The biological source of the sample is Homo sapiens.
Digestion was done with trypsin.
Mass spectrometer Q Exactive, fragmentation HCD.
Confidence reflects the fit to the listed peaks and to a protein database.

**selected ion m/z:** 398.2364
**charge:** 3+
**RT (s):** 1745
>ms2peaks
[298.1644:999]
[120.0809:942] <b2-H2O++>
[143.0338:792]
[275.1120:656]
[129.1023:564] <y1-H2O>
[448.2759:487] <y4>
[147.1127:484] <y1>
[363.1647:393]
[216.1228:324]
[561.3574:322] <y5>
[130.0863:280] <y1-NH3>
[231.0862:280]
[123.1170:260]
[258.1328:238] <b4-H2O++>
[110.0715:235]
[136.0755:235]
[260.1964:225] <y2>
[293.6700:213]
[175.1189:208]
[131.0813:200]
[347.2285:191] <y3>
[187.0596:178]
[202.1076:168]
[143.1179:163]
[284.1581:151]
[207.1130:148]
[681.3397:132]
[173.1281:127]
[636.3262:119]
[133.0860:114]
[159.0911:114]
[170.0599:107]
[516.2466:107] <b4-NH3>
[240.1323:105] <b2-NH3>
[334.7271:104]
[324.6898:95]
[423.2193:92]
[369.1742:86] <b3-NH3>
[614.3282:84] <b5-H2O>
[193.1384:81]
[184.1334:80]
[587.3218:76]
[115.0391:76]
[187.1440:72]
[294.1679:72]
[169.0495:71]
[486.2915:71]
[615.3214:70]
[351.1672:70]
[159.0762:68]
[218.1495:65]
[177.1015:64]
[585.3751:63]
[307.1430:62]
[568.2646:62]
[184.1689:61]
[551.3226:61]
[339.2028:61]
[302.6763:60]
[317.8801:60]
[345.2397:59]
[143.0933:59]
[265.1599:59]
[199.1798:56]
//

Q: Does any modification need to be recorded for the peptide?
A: No, nothing to report.

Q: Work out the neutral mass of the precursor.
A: Take the m/z, subtract 1.00728, multiply what remains by 3, and you get 1191.687 Da.

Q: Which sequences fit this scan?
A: QKEFVITSLK
Posterior probability: 99%

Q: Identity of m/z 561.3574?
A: m/z 561.3574 is labelled y5, which refers to the last 5 residues (ITSLK), charge 1+.